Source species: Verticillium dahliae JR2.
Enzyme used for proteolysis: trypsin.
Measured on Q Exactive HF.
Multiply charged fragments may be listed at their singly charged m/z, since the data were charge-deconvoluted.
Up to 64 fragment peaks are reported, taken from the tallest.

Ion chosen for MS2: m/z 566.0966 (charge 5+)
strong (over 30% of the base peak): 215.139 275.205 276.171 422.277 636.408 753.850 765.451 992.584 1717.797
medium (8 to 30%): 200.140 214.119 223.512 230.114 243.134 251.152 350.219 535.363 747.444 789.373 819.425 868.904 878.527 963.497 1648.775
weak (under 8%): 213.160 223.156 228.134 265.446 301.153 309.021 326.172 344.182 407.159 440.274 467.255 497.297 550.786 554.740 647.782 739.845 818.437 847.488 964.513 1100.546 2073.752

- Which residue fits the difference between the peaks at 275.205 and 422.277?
  Taking the difference yields 147.072, in agreement with phenylalanine (F), residue mass 147.068.

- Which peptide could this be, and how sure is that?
  VLHIDRNDHYGGEAASVNLETLFKK (near certain, 99%)

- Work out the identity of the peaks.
  636.408 [y5]; 765.451 [y6]; 422.277 [y3]; 275.205 [y2]; 215.139 [int. TL]; 276.171 [int. FK]; 992.584 [y8]; 1717.797 [b16-18]; 753.850 [b13^2+]; 1648.775 [b15]; 789.373 [b14^2+]; 243.134 [int. LE]; 350.219 [b3]; 878.527 [y7]; 214.119 [int. VN]; 200.140 [int. NL-28]; 535.363 [y4]; 963.497 [b8]; 251.152 [int. LH]; 230.114 [int. AAS]; 747.444 [y6-18]; 407.159 [int. YGGE]; 223.156 [int. LH-28]; 213.160 [b2]; 228.134 [int. NL]; 1100.546 [b9]; 550.786 [b9^2+]; 326.172 [int. LET-18]; 344.182 [int. LET]; 301.153 [int. SVN]

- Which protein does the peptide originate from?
  Rab GDP dissociation inhibitor (BJF96_g142, A0A2J8CHB7), residues 33 to 57.

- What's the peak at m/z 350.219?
  m/z 350.219 = b3; the first 3 residues (VLH), charge 1+.

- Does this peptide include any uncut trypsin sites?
  Yes: after R6 and K24 (2 in all).